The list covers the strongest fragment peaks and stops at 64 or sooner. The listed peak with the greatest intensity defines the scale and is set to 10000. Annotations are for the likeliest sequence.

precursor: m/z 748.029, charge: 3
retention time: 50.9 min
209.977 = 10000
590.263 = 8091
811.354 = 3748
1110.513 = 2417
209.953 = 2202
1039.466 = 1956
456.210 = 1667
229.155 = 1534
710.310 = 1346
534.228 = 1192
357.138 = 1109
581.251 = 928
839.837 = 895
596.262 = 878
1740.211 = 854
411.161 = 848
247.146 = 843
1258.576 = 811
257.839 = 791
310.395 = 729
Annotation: 596.26: y(4) | 710.31: y(5) +N | 811.35: y(6) +T | 1039.47: y(8) +DI | 1110.51: y(9) +A | 357.14: b(4)-H2O | 456.21: b(5)-H2O
Suggested sequence: GSETVLGLNNFADITNEEYR
Estimated confidence: highly likely, 90%
PTMs: none
Elemental formula: C96H148N26O36
Bond coverage: 5 of 19
Protein: Cysteine proteinase 5 (cprE, P54640)
Location: 67-86
Organism: Dictyostelium discoideum
Observed mass: 2241.065 Da
Residues whose order the peaks leave open: G1-F11, D13-I14, E17-R20

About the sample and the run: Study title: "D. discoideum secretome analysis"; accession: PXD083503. The sample comes from Dictyostelium discoideum. The study asks which proteins starved Dictyostelium discoideum amoebae secrete, to list candidate bacteriolytic effectors acting against Pseudomonas aeruginosa. Secreted proteins from a cell-free supernatant of starved cells were identified by LC-MS/MS in a single run. Conditions of this sample: material: culture supernatant (secretome); treatment: starvation; time: 6 h; medium: phosphate buffer-sorbitol with 100 µM CaCl2. For digestion, trypsin was used. The spectra were recorded on Q Exactive.